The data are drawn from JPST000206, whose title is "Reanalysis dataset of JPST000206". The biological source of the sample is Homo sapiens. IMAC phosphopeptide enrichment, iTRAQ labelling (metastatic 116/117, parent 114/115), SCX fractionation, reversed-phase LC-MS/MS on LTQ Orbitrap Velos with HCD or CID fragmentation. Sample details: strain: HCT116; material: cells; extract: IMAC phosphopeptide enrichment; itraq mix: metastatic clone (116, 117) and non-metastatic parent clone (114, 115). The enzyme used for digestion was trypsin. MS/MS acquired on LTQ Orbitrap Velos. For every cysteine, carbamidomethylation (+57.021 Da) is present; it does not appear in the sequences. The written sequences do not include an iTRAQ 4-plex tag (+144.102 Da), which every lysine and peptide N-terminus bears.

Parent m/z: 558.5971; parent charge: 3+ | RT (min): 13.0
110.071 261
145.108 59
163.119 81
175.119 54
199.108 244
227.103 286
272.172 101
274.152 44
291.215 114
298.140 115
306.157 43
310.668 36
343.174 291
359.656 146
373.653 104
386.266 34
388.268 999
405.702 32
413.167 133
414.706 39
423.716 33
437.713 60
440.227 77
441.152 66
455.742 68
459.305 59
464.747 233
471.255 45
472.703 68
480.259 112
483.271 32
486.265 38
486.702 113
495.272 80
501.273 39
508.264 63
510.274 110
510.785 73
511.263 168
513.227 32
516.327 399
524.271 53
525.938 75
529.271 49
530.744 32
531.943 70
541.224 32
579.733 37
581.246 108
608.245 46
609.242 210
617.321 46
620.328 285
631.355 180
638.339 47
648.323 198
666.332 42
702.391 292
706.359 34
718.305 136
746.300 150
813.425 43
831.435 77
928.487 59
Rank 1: ES[Phospho]PAHPEADGAPK, very high, 99%
PTMs: phosphorylation on S2 | Chemical formula: C63[13C]6H109N18[15N]2O26P | Calculated mass: 1672.7702 Da | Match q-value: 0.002 | Protein match: A-kinase anchor protein 17A (AKAP17A, Q02040) | Position in protein: 498-510 | Organism: Homo sapiens | Neutral mass: 1672.769 Da | Order not fixed by the main ion series: P3-A4
Identified fragments:
mz,ion
110.071,imm(H)
145.108,tag ion
199.108,internal-PE-CO
227.103,internal-PE
274.152,b1+
291.215,y1+
298.140,internal-PEA
306.157,internal-PAH
343.174,b2-H3PO4+
373.653,b5++
388.268,y2+
413.167,internal-PEAD
437.713,b7-H3PO4++
440.227,b3-H3PO4+
441.152,b2+
455.742,y8-H2O++
459.305,y3+
464.747,y8++
486.702,b7++
511.263,b4-H3PO4+
516.327,y4+
524.271,y9-H2O++
525.938,precursor-H3PO4+++
530.744,b9-H3PO4++
541.224,internal-PEADGA
579.733,b9++
581.246,a4+
608.245,b10++
609.242,b4+
617.321,y11++
631.355,y5+
648.323,b5-H3PO4+
702.391,y6+
718.305,a5+
746.300,b5+
813.425,y7-H2O+
831.435,y7+
928.487,y8+